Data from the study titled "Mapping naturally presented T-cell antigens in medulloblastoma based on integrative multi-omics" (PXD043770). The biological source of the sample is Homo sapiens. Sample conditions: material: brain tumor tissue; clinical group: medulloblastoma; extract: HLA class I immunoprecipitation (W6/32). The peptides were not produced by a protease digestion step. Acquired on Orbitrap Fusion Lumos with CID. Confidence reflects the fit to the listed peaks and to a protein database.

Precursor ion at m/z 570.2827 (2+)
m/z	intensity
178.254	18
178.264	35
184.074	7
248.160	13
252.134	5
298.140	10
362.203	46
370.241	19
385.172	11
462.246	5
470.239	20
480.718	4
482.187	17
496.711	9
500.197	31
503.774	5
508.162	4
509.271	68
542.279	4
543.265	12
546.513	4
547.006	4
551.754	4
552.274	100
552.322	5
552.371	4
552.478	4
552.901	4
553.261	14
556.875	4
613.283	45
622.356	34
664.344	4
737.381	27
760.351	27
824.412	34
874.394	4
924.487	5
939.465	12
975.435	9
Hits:
- ESVSDLFNTK: 99%
PTMs: none; Elemental formula: C49H78N12O19; Mass error: +0.2 ppm; Matched intensity: 52%; Backbone bonds with an ion: 7 of 9; Protein match: Nesprin-2 (SYNE2, Q8WXH0); Taxon: Homo sapiens; Neutral mass: 1138.551 Da; Order not fixed by the main ion series: E1-S2, T9-K10
Identified fragments: y2 (248.160), b3-H2O (298.140), y3 (362.203), b4-H2O (385.172), y8(2+) (462.246), b5-H2O (500.197), y4 (509.271), b6-H2O (613.283), y5 (622.356), y6 (737.381), b7-H2O (760.351), y7 (824.412), b8-H2O (874.394), b9-H2O (975.435)